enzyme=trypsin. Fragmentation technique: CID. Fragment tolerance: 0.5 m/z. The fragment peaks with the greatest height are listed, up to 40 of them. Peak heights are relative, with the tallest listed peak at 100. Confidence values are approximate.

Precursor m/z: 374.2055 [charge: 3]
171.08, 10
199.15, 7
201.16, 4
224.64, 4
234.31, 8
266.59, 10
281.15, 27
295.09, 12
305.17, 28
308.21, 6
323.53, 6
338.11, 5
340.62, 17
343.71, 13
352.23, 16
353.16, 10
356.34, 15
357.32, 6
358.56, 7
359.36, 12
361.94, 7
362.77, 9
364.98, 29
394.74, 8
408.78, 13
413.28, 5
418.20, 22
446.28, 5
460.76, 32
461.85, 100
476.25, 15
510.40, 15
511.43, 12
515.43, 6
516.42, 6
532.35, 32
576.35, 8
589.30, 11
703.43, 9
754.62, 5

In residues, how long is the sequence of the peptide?
The peptide is 10 residues long.

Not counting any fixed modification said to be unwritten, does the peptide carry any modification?
None to report.

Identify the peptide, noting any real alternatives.
TKDMINIASK (99%)

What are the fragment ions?
y2: 234.31
y5++: 266.59
b5++: 295.09
y3: 305.17
y9+++: 340.62
b6++: 352.23
b7++: 408.78
y4: 418.20
y8++: 446.28
b4: 476.25
y9++: 510.40
y5: 532.35
b5: 589.30
b6: 703.43

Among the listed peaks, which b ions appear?
b4, b5, b6 and b7.

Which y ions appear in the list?
y2, y3, y4, y5, y8 and y9.

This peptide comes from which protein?
Pyruvate carboxylase (pycA, A0A0H3JRU9), residues 554 to 563.

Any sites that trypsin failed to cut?
After K2; 1 in total.